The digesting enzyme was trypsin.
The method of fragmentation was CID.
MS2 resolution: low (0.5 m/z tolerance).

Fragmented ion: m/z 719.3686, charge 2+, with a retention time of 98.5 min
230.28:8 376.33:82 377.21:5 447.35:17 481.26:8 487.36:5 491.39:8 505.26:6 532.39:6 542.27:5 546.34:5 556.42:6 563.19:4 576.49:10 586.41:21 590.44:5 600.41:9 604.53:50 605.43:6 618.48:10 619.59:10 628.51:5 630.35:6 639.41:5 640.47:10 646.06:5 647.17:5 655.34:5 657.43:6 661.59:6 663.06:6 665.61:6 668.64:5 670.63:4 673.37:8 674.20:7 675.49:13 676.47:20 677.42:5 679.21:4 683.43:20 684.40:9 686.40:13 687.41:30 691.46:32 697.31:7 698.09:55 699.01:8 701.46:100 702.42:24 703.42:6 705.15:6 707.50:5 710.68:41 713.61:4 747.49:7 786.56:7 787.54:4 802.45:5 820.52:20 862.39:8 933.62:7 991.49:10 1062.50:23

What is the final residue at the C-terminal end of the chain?
K (lysine).

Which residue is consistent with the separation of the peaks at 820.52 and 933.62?
For a gap of 113.10, the match is leucine or isoleucine (L/I), with residue mass 113.08.

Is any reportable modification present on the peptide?
Yes. Mods: a TMT 6/10/11-plex tag on K10.

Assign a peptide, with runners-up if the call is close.
FLDELEDEAK(tmt)
How sure: confident, 99%
Could also be: none found

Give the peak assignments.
{"y(1)": 376.33, "p-H2O++": 710.68, "y(4)": 691.46, "b(9)": 1062.50, "y(5)": 820.52, "y(2)": 447.35, "b(8)": 991.49, "y(3)": 576.49, "b(5)": 618.48, "b(5)-H2O": 600.41, "y(4)-H2O": 673.37, "b(7)": 862.39, "y(6)": 933.62, "b(6)": 747.49, "b(4)": 505.26, "y(9)++": 646.06, "b(4)-H2O": 487.36, "y(1) iso1": 377.21, "y(5)-H2O": 802.45}

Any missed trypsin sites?
No missed sites.

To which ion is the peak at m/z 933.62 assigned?
The peak at m/z 933.62 is the ion y(6), which here means the last 6 residues (LEDEAK), charge 1+.

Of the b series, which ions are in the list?
b4, b5, b6, b7, b8 and b9.

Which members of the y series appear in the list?
y1, y2, y3, y4, y5, y6 and y9.